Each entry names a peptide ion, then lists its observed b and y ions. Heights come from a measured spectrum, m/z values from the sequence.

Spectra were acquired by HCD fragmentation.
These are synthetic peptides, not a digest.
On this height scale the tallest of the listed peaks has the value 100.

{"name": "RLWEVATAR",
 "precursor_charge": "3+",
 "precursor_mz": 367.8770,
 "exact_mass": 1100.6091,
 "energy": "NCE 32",
 "ions": {"175.12": [64, "y_1"], "246.16": [20, "y_2"], "270.19": [22, "b_2"], "293.16": [4, "b_4(2+)"], "347.20": [49, "y_3"], "418.24": [93, "y_4"], "456.27": [34, "b_3"], "517.31": [29, "y_5"], "585.31": [100, "b_4"], "646.35": [4, "y_6"], "684.38": [12, "b_5"]}}

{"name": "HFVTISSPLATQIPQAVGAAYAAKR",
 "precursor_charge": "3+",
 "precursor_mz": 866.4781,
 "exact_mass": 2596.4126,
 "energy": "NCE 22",
 "ions": {"175.12": [3, "y_1"], "285.13": [43, "b_2"], "384.20": [15, "b_3"], "485.25": [3, "b_4"], "491.77": [4, "b_9(2+)"], "527.29": [19, "b_10(2+)"], "577.81": [19, "b_11(2+)"], "598.33": [16, "b_5"], "601.84": [74, "y_12(2+)"], "641.84": [14, "b_12(2+)"], "658.38": [11, "y_13(2+)"], "685.37": [4, "b_6"], "698.39": [28, "b_13(2+)"], "772.40": [11, "b_7"], "807.45": [15, "y_8"], "808.45": [9, "y_16(2+)"], "846.46": [5, "b_16(2+)"], "895.99": [3, "b_17(2+)"], "906.52": [9, "y_9"], "913.52": [18, "y_18(2+)"], "957.03": [7, "y_19(2+)"], "982.54": [8, "b_9"], "1000.55": [40, "y_20(2+)"], "1053.57": [14, "b_10"], "1057.09": [5, "y_21(2+)"], "1107.62": [38, "y_22(2+)"], "1157.15": [68, "y_23(2+)"], "1202.66": [100, "y_12"], "1230.68": [12, "y_24(2+)"], "1282.68": [12, "b_12"], "1395.76": [30, "b_13"]}}

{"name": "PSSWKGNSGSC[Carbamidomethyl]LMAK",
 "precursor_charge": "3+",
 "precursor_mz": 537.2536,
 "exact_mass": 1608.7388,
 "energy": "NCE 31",
 "ions": {"147.11": [100, "y_1"], "185.09": [43, "b_2"], "218.15": [55, "y_2"], "272.12": [9, "b_3"], "322.16": [6, "b_6(2+)"], "349.19": [33, "y_3"], "458.20": [12, "b_4"], "462.27": [13, "y_4"], "494.73": [9, "b_10(2+)"], "574.74": [16, "b_11(2+)"], "576.78": [40, "y_11(2+)"], "586.30": [10, "b_5"], "622.31": [24, "y_5"], "643.32": [12, "b_6"], "669.82": [21, "y_12(2+)"], "709.34": [18, "y_6"], "713.33": [40, "y_13(2+)"], "756.85": [78, "y_14(2+)"], "757.36": [89, "b_7"], "766.36": [28, "y_7"], "853.39": [22, "y_8"], "967.43": [11, "y_9"], "1024.46": [55, "y_10"]}}

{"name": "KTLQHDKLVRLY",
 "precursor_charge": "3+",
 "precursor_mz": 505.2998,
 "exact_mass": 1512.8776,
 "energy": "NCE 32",
 "ions": {"182.08": [11, "y_1"], "230.15": [2, "b_2"], "295.17": [2, "y_2"], "304.68": [1, "b_5(2+)"], "362.19": [4, "b_6(2+)"], "396.26": [4, "y_6(2+)"], "426.24": [3, "b_7(2+)"], "451.27": [12, "y_3"], "453.77": [3, "y_7(2+)"], "471.29": [1, "b_4"], "482.78": [2, "b_8(2+)"], "522.30": [31, "y_8(2+)"], "532.32": [1, "b_9(2+)"], "550.33": [27, "y_4"], "586.33": [12, "y_9(2+)"], "608.35": [3, "b_5"], "642.87": [34, "y_10(2+)"], "663.42": [44, "y_5"], "693.40": [100, "y_11(2+)"], "723.38": [8, "b_6"], "791.51": [32, "y_6"], "906.54": [23, "y_7"], "1043.60": [19, "y_8"], "1171.66": [5, "y_9"]}}